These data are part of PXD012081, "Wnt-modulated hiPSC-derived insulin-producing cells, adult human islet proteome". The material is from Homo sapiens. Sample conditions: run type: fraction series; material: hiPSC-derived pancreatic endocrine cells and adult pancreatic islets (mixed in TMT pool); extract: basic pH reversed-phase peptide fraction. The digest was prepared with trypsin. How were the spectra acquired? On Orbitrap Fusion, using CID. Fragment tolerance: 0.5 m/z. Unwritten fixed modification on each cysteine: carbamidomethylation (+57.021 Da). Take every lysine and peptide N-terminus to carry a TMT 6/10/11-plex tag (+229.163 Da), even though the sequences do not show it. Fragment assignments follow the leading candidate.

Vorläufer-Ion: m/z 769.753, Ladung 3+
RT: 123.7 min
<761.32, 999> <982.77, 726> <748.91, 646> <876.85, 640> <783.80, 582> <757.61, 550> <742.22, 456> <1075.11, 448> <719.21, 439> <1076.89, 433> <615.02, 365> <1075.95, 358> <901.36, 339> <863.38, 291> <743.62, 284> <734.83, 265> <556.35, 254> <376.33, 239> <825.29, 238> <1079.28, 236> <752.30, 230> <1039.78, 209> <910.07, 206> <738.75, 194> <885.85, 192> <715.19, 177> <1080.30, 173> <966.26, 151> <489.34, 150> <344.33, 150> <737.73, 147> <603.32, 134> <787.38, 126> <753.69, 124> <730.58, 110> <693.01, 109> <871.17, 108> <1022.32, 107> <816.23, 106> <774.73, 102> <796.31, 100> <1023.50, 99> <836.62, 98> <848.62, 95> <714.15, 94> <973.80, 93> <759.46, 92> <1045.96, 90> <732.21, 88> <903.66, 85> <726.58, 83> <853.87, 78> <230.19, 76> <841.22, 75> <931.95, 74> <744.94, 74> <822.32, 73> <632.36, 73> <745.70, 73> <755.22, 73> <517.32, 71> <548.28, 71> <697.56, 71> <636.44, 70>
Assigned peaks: 376.33 -> y1; 489.34 -> y2; 636.44 -> y3; 796.31 -> y4; 719.21 -> y7++; 783.80 -> y8++; 841.22 -> y9++; 876.85 -> y10++; 344.33 -> b1; 556.35 -> b3; 742.22 -> b5; 615.02 -> b7++; 836.62 -> b10++; 910.07 -> b11++; 982.77 -> y12++ or y5
Possible peptides: {"NPDADEKPWCFIK": 0.99}
Modified residues: only the fixed ones
Molecular formula: C97[13C]12H166N21[15N]3O28S
Matched intensity: 33%
Backbone bonds with an ion: 10 of 12
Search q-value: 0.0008
From protein: Factor VII-activating protease (HABP2, Q14520)
Taxon: Homo sapiens
Order taken from the database: P2-D3, P8-W9